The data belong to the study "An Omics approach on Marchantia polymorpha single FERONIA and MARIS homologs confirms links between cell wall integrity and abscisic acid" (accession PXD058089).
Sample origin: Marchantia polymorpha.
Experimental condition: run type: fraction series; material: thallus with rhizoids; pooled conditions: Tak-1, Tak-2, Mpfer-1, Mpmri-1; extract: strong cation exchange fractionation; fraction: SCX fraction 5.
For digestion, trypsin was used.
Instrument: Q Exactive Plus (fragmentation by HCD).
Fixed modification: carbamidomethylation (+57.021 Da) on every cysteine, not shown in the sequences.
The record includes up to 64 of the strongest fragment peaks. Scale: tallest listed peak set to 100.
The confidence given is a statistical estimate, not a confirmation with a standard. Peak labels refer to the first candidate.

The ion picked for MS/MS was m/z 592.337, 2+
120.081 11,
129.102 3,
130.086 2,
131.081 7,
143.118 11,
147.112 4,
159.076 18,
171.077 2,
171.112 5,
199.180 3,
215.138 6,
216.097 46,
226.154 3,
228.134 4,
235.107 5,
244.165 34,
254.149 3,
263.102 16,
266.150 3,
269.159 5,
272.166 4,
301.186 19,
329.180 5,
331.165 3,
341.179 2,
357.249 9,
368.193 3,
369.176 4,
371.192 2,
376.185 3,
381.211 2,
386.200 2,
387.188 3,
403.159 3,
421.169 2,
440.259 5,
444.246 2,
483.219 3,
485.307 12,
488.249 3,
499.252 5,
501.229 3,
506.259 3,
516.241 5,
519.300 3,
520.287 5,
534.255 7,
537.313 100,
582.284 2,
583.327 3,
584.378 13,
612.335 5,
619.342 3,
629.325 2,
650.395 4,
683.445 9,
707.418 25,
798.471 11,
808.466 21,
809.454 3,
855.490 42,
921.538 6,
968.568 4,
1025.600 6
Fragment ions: y(1) +K 147.112 | y(2) +P 244.165 | y(3) +L 357.249 | y(5) +GA 485.307 | y(6) +V 584.378 | y(7) +V 683.445 | y(8) +D 798.471 | y(9) +G 855.490 | y(10) +L 968.568 | y(11) +G 1025.600 | b(2) +TG 159.076 | b(3) +G 216.097 | b(4) +L 329.180 | b(5) +G 386.200 | b(6) +D 501.229 | y(1)-18 129.102 | y(1)-17 130.086 | y(2)-18 226.154 | b(5)-18 368.193 | b(6)-18 483.219 | b(7)-18 582.284 | a(2) 131.081 | a(4) 301.186 | parent-18^2 583.327 | int GL-28 143.118 | int GL 171.112 | int GGL 228.134 | int GDVV 371.192
ID: TGGLGDVVGALPK
Estimated confidence: 99%
Modified residues: none
Elemental formula: C52H90N14O17
Intensity explained: 50%
Cleavages seen: 10 of 12
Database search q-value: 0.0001
Measured neutral mass: 1182.659 Da